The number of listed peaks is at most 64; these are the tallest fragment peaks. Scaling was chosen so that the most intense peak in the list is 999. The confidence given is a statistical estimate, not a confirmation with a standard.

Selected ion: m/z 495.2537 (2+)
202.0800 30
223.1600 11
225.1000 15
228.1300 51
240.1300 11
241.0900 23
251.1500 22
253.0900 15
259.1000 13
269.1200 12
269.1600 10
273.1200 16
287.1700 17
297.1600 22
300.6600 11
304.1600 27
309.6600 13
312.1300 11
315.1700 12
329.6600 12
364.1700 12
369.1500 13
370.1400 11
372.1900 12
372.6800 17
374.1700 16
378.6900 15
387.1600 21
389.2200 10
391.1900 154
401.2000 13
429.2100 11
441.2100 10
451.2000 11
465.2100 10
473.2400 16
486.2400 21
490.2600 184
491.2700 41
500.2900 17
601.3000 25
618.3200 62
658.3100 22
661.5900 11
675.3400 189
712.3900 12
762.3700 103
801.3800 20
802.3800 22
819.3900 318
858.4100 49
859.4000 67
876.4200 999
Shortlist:
1) IGGSGQVSER: 99%
Modifications: none
Molecular formula: C39H68N14O16
Calculated monoisotopic mass: 988.4938 Da
Precursor mass error: -0.9 ppm
Explained intensity: 88%
Cleavages seen: 8 of 9
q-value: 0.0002
Protein match: Amine oxidase [flavin-containing] B (Maob, P19643)
Observed mass: 988.493 Da
Peptide ends: one end was not made by the enzyme
Order not fixed by the main ion series: E9-R10
Annotated peaks: y2 = 304.1600 | y3 = 391.1900 | y4 = 490.2600 | y5 = 618.3200 | y5++ = 309.6600 | y6 = 675.3400 | y7 = 762.3700 | y8 = 819.3900 | y9 = 876.4200 | b3 = 228.1300 | b4 = 315.1700 | b5 = 372.1900 | y3-NH3 = 374.1700 | y4-NH3 = 473.2400 | y5-NH3 = 601.3000 | y5-H2O++ = 300.6600 | y6-NH3 = 658.3100 | y6-NH3++ = 329.6600 | y7-H2O++ = 372.6800 | y8-H2O = 801.3800 | y8-NH3 = 802.3800 | y8-H2O++ = 401.2000 | y9-H2O = 858.4100 | y9-NH3 = 859.4000 | b4-H2O = 297.1600 | a4 = 287.1700 | precursor-H2O++ = 486.2400 | int(GGS) = 202.0800 | int(GGSG) = 259.1000 | int(SGQ) = 273.1200

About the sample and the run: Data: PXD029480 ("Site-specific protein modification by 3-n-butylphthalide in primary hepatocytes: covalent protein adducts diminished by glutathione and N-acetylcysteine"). This one is from Rattus norvegicus. The study compares the hepatotoxicity of 3-n-butylphthalide and its major metabolites in primary human and rat hepatocytes, and maps covalent protein adducts formed by the reactive metabolite 3-OH-NBP. It also tests whether glutathione or N-acetylcysteine reduces these adducts. The single deposited run appears to be a control sample from rat hepatocytes. Proteins were digested with trypsin. Spectra were acquired on Q Exactive HF-X.